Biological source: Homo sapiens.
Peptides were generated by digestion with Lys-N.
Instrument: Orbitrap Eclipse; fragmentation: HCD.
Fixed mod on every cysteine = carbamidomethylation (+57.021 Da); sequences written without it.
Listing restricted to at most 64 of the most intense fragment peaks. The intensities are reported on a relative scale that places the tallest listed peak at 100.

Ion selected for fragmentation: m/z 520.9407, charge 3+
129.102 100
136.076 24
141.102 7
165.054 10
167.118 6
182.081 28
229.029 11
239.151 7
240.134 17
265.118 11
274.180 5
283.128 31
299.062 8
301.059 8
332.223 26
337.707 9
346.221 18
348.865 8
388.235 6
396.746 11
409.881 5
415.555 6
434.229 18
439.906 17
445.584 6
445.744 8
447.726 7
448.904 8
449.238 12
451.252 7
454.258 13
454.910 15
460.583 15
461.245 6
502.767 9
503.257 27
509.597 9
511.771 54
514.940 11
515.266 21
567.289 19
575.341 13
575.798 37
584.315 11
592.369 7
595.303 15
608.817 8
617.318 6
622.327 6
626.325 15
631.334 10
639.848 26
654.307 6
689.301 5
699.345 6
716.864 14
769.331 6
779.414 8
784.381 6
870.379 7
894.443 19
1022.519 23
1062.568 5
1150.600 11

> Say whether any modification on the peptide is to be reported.
No, nothing to report.

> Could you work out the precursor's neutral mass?
1559.800 Da, which is the difference m/z − 1.00728 multiplied by 3.

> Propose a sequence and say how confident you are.
KGLRHVTDDQKTY (99%)

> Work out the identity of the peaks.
{"136.076": "imm Y", "141.102": "b3-H2O^2+", "182.081": "y1", "265.118": "y2-H2O", "283.128": "y2", "337.707": "b6-NH3^2+", "346.221": "b6^2+", "388.235": "b7-NH3^2+", "396.746": "b7^2+", "445.744": "b8-NH3^2+", "454.258": "b8^2+", "502.767": "b9-H2O^2+", "503.257": "b9-NH3^2+", "511.771": "b9^2+", "514.940": "precursor-H2O^3+", "515.266": "precursor-NH3^3+", "567.289": "b10-NH3^2+", "575.341": "b5-NH3", "575.798": "b10^2+", "592.369": "b5", "631.334": "b11-NH3^2+", "639.848": "b11^2+", "654.307": "y5", "716.864": "y12^2+", "769.331": "y6", "870.379": "y7", "1022.519": "b9", "1150.600": "b10"}